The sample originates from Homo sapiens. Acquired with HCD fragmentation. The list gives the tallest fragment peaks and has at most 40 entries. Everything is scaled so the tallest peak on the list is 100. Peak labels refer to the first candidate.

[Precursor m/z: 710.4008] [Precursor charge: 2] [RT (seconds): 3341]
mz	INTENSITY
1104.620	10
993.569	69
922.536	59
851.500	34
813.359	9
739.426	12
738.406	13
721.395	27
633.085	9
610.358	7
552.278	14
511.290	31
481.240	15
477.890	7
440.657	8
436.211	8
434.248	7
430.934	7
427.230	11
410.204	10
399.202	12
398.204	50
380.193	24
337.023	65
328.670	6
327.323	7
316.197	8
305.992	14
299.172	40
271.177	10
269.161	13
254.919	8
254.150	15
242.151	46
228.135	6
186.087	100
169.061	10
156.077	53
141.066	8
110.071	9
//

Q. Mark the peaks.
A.
m/z 156.077: y1
m/z 269.161: y2
m/z 398.204: y3
m/z 511.290: y4
m/z 610.358: y5
m/z 851.500: y7
m/z 922.536: y8
m/z 993.569: y9
m/z 186.087: b2
m/z 299.172: b3
m/z 427.230: b4
m/z 380.193: y3-H2O
m/z 721.395: y6-NH3
m/z 169.061: b2-NH3
m/z 410.204: b4-NH3
m/z 481.240: b5-NH3
m/z 552.278: b6-NH3
m/z 271.177: a3
m/z 228.135: NL internal
m/z 242.151: LQ internal
m/z 110.071: imm(H)

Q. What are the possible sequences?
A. ANLQAALQVLELH
Assignment confidence: 99%

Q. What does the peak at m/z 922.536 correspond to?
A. m/z 922.536 is due to y8, that is, the last 8 residues (ALQVLELH), charge 1+.

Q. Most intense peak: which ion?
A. The ion b2 gives the peak at m/z 186.087; it corresponds to the first 2 residues (AN), charge 1+.

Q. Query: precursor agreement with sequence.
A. The expected m/z is 710.4014, making the error -0.8 ppm.

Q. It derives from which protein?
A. Vam6/Vps39-like protein (VPS39, Q96JC1), residues 766 to 778.